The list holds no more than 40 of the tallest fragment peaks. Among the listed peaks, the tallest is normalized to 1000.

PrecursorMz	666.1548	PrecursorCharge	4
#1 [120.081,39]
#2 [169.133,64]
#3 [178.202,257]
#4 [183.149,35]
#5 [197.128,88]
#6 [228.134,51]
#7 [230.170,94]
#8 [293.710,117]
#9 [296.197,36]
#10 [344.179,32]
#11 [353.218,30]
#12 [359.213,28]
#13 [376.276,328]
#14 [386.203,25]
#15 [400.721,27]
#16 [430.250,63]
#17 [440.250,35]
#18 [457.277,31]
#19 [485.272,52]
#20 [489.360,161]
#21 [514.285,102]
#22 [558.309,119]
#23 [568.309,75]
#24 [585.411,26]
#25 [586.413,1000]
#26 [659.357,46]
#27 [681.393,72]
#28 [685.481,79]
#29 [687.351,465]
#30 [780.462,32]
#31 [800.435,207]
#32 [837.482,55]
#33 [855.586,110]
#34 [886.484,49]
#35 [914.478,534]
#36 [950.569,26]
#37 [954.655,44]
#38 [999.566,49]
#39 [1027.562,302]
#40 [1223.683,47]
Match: [TMT6plex]-EAQELNLPVVGSQLVGLVPLK[TMT6plex]
Posterior probability: 99%
Mods: a TMT 6/10/11-plex tag on the N-terminus and a TMT 6/10/11-plex tag on K21; Molecular formula: C116[13C]8H211N27[15N]2O34; Calculated monoisotopic mass: 2660.5882 Da; Mass error: +0.7 ppm; Matched intensity: 84%; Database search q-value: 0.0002; Source protein: Formimidoyltransferase-cyclodeaminase (Ftcd, Q91XD4); Order taken from the database: P8-V9, V10-L14, G16-L17
Ion assignments: 586.413 -> y(3); 914.478 -> b(6); 687.351 -> b(4); 376.276 -> y(1); 1027.562 -> b(7); 800.435 -> b(5); 489.360 -> y(2); 558.309 -> b(3); 293.710 -> y(3) 2+; 855.586 -> y(6); 230.170 -> whole tag; 197.128 -> internal PV; 685.481 -> y(4); 568.309 -> internal PVVGSQ; 169.133 -> internal PV-CO; 430.250 -> b(2); 228.134 -> internal LN; 999.566 -> a(7); 886.484 -> a(6); 1223.683 -> b(9); 659.357 -> a(4); 954.655 -> y(7); 296.197 -> internal PVV; 440.250 -> internal PVVGS; 353.218 -> internal PVVG; 359.213 -> b(1); 386.203 -> internal GSQL

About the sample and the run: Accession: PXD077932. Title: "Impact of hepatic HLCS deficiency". The sample was prepared from Mus musculus. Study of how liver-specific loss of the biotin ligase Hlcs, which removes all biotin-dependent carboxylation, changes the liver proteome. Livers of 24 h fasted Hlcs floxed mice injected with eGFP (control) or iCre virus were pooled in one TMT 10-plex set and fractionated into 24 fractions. Peptides were generated by digestion with trypsin. Acquired on Orbitrap Fusion Lumos with HCD.